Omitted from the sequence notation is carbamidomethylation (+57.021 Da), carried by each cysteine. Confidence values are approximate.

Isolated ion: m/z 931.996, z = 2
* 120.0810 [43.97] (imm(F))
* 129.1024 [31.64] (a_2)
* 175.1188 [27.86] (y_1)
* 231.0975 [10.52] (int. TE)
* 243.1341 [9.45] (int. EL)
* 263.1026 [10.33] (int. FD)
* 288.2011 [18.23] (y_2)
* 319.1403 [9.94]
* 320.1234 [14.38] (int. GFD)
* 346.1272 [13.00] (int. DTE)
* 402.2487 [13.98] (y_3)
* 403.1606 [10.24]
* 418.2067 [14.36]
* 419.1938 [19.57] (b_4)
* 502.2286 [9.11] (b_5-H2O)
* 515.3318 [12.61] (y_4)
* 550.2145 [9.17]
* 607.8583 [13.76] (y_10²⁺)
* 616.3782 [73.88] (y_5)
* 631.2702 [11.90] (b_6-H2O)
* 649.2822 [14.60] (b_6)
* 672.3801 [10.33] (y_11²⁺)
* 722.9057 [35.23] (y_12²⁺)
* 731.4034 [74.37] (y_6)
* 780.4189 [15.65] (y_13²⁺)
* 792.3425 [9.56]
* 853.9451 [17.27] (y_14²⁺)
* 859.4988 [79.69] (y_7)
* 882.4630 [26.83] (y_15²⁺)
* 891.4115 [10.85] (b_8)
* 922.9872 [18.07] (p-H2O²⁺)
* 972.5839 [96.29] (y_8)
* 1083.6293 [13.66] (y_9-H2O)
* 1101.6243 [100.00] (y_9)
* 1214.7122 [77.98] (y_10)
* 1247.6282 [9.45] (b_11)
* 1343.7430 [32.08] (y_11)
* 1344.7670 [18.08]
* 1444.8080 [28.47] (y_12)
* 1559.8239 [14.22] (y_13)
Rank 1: VGFDTELELKDTLNIR [99%]
Modifications: none; Elemental formula: C82H135N21O28; Intensity explained: 93%; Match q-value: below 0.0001; Protein match: Thioredoxin (trxA_1, A0AAI8MKH7); Location: 54-69

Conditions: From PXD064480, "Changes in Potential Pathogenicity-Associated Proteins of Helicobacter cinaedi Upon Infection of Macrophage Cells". Sample: Helicobacter cinaedi CCUG 18818 = ATCC BAA-847. Sample details: strain: ATCC BAA-847. The protein sample was treated with trypsin for digestion. MS instrument: Q Exactive HF.